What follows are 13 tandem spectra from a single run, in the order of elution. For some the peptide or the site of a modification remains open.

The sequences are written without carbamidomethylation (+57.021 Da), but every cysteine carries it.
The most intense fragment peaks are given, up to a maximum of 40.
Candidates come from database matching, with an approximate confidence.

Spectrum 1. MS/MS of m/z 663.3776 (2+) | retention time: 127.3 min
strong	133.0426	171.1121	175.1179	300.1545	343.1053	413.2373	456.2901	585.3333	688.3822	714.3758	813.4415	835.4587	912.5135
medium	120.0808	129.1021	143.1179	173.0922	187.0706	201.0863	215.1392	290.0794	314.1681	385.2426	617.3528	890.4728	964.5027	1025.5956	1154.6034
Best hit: VAEIVVEEPAIR picked at isotope +1
P(correct): 99%
Other contenders: none
Backbone bonds with an ion: 8 of 11 | From protein: DNA polymerase III subunit chi (holC, Q88P74)
Peak annotations: 175.1179 [y1], 456.2901 [y4], 585.3333 [y5], 714.3758 [y6], 813.4415 [y7], 912.5135 [y8], 1025.5956 [y9], 171.1121 [b2], 300.1545 [b3], 413.2373 [b4], 143.1179 [a2], 385.2426 [a4], 173.0922 [internal-AE-CO], 201.0863 [internal-AE], 314.1681 [internal-AEI]

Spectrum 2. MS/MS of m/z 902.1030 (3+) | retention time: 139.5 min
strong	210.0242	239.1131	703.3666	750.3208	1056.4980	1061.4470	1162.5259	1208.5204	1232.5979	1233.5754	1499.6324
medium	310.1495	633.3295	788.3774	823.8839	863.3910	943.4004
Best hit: THADEFELIAN(deam)GIKNETDTGEQIR picked at isotope +2
P(correct): 90%
Other contenders: none
Backbone bonds with an ion: 7 of 23 | From protein: Ribose ABC transporter, periplasmic ribose-binding subunit (rbsB, Q88K38)
Peak annotations: 703.3666 [y6], 1162.5259 [y10], 788.3774 [y14++], 823.8839 [y15++], 1232.5979 [y22++], 239.1131 [b2], 310.1495 [b3], 943.4004 [b8], 1056.4980 [b9]

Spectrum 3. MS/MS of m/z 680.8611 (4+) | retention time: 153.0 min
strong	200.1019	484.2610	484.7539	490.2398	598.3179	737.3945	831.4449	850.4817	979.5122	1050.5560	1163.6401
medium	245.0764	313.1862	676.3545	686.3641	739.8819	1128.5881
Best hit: RQQAIYAHLNPWIANGSIHAVTMK picked at isotope +1
P(correct): 85%
Other contenders: none
Backbone bonds with an ion: 7 of 23 | From protein: BolA family protein (ttg2F, Q88P89)
Peak annotations: 686.3641 [y6], 1128.5881 [y11], 484.2610 [b4], 831.4449 [b7], 484.7539 [b8++], 598.3179 [b10++], 739.8819 [b12++], 676.3545 [prec-NH3++++], 313.1862 [internal-QAI]

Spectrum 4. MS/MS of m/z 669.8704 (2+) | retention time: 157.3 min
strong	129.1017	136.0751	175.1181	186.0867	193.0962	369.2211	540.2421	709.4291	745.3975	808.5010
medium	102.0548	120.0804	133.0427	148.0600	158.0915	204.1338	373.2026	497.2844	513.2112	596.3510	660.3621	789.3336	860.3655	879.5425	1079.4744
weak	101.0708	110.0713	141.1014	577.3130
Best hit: QGSWAVLVQPPR picked at isotope +1
P(correct): 99%
Other contenders: none
Backbone bonds with an ion: 8 of 11 | From protein: Peptidase C39 family protein (PP_2447, Q88K45)
Peak annotations: 175.1181 [y1], 369.2211 [y3], 497.2844 [y4], 596.3510 [y5], 709.4291 [y6], 808.5010 [y7], 879.5425 [y8], 186.0867 [b2], 513.2112 [b5-NH3], 101.0708 [a1], 158.0915 [a2], 660.3621 [prec-H2O++]

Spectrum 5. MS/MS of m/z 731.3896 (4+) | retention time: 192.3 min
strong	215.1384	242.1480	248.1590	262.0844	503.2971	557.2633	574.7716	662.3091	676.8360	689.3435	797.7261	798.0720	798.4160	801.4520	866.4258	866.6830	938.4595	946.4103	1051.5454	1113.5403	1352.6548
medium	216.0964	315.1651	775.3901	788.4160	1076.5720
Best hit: TLNTVLQLESEVKIPAAPHLSCVGDTK picked at isotope +2
P(correct): 40%
Other contenders: TLN(deam)TVLQLESEVKIPAAPHLSCVGDTK picked at isotope +1 15%
Deamidation and a 13C precursor both add about 1 Da.
Peak annotations under the best match: 248.1590 [y2], 1113.5403 [y10], 557.2633 [y10++], 1352.6548 [y13], 676.8360 [y13++], 215.1384 [b2], 788.4160 [y15-H2O++], 315.1651 [internal-NTV]

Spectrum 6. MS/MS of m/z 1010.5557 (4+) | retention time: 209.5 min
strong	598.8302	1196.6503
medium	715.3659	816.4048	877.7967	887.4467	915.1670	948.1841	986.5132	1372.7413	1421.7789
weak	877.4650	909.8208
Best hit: IDRLSVVSNKFINTMTQKPTVEQLVPLVATPDQDLK picked at isotope +1
P(correct): 55%
Other contenders: none
Peak annotations: 715.3659 [y6], 816.4048 [y7], 887.4467 [y8], 986.5132 [y9], 1196.6503 [y11], 598.8302 [y11++], 877.4650 [b23+++], 915.1670 [b24+++], 1421.7789 [b25++], 948.1841 [b25+++], 877.7967 [b23+++ isotope]

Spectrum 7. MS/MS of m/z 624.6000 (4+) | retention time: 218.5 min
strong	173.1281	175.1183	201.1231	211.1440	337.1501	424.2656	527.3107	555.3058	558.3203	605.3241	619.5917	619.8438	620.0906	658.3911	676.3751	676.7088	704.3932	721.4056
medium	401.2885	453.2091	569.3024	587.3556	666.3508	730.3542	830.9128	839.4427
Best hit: QPQLADGTKLGLDAALDKAADLLR picked at isotope +2
P(correct): 85%
Other contenders: none
Backbone bonds with an ion: 7 of 23 | From protein: NADH-quinone oxidoreductase subunit G (nuoG, Q88FH2)
Peak annotations: 175.1183 [y1], 401.2885 [y3], 587.3556 [y5], 658.3911 [y6], 721.4056 [y14++], 676.3751 [y20+++], 555.3058 [b11++], 337.1501 [b3-NH3], 619.5917 [prec-H2O++++], 619.8438 [prec-NH3++++], 620.0906 [prec-NH3++++ isotope], 676.7088 [y20+++ isotope]

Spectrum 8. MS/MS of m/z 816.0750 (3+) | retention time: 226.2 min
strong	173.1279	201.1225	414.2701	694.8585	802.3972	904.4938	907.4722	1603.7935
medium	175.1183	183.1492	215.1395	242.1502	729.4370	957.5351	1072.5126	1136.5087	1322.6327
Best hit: SITSNEPLPALSVMYHVSDAWK picked at isotope +1
P(correct): 75%
Other contenders: SITSDEPLPALSVMYHVSDAWK 15%
More than one sequence is compatible with the scan.
Peak annotations under the best match: 1136.5087 [y9], 1322.6327 [y11], 802.3972 [y14++], 907.4722 [y16++], 1072.5126 [y19++], 201.1225 [b2], 1603.7935 [b15], 173.1279 [a2], 215.1395 [internal-IT]

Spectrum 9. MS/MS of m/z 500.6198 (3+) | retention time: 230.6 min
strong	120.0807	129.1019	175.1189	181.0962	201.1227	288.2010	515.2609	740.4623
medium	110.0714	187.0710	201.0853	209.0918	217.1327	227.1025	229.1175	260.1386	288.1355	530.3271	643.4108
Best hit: APFAQPFPLLELR picked at isotope +1
P(correct): 99%
Other contenders: none
Backbone bonds with an ion: 6 of 12 | From protein: Zinc finger/thioredoxin putative domain-containing protein (PP_4819, Q88DK6)
Peak annotations: 175.1189 [y1], 288.2010 [y2], 530.3271 [y4], 643.4108 [y5], 740.4623 [y6], 515.2609 [b5], 120.0807 [imm F]

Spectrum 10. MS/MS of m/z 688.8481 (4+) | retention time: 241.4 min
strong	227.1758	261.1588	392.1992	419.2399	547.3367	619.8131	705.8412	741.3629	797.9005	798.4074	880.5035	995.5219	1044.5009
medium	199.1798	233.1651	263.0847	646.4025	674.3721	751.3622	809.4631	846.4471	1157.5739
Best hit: LLLEQASCELLAGDGWDAYVKPFR picked at isotope +1
P(correct): 98%
Other contenders: none
Backbone bonds with an ion: 12 of 23 | From protein: Acyl-CoA dehydrogenase (PP_0925, Q88PC5)
Peak annotations: 419.2399 [y3], 547.3367 [y4], 646.4025 [y5], 809.4631 [y6], 880.5035 [y7], 995.5219 [y8], 619.8131 [y10++], 705.8412 [y12++], 741.3629 [y13++], 797.9005 [y14++], 227.1758 [b2], 1044.5009 [b9], 1157.5739 [b10], 199.1798 [a2], 798.4074 [y14++ isotope]

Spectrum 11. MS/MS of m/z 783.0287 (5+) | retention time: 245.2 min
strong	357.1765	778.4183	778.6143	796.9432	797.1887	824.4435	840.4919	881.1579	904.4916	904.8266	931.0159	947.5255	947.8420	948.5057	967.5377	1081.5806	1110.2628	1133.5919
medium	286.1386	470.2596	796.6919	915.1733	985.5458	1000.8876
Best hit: GLDALLSGPSVSALEEQAVKIDQKELQHLPVELVQR picked at isotope +1
P(correct): 25%
Other contenders: GLDALLSGPSVSALEEQAVKIDQKELQHLPVEVIQR picked at isotope +1 25%
More than one sequence is compatible with the scan.
Peak annotations under the best match: 840.4919 [y7], 967.5377 [y25+++], 286.1386 [b3], 357.1765 [b4], 470.2596 [b5], 824.4435 [b9]

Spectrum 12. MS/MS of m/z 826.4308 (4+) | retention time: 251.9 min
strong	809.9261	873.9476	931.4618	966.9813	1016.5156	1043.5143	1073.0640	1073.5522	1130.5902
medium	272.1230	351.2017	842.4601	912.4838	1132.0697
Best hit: SLAANDQVLMLLVADQGCRPLADISVQAFGK picked at isotope +2
P(correct): 90%
Other contenders: none
Backbone bonds with an ion: 9 of 30 | From protein: HDOD domain-containing protein (PP_4906, Q88DC1)
Peak annotations: 351.2017 [y3], 809.9261 [y15++], 873.9476 [y16++], 931.4618 [y17++], 966.9813 [y18++], 1016.5156 [y19++], 1073.0640 [y20++], 912.4838 [b9], 1043.5143 [b10]

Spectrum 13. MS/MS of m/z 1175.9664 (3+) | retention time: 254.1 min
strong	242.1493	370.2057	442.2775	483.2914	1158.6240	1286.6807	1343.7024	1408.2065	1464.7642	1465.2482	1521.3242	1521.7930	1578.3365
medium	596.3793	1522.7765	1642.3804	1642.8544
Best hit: LQQIILEGEDVSNVIRTETVGAGASMVASLPAVR picked at isotope +2
P(correct): 85%
Other contenders: none
Backbone bonds with an ion: 9 of 33 | From protein: Cytidylate kinase (cmk, Q88M04)
Peak annotations: 442.2775 [y4], 1158.6240 [y12], 1286.6807 [y14], 1343.7024 [y27++], 1408.2065 [y28++], 1464.7642 [y29++], 1521.3242 [y30++], 242.1493 [b2], 370.2057 [b3], 483.2914 [b4], 596.3793 [b5], 1521.7930 [b14-NH3]

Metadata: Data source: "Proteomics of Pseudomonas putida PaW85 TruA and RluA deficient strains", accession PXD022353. This one is from Pseudomonas putida KT2440. Conditions of this sample: strain: PaW85 (KT2440 isogenic); material: whole cells; genotype: rluA deletion; medium: M9 glucose + casamino acids; time: mid-log phase. The protease here was trypsin. Spectra were acquired on LTQ Orbitrap XL.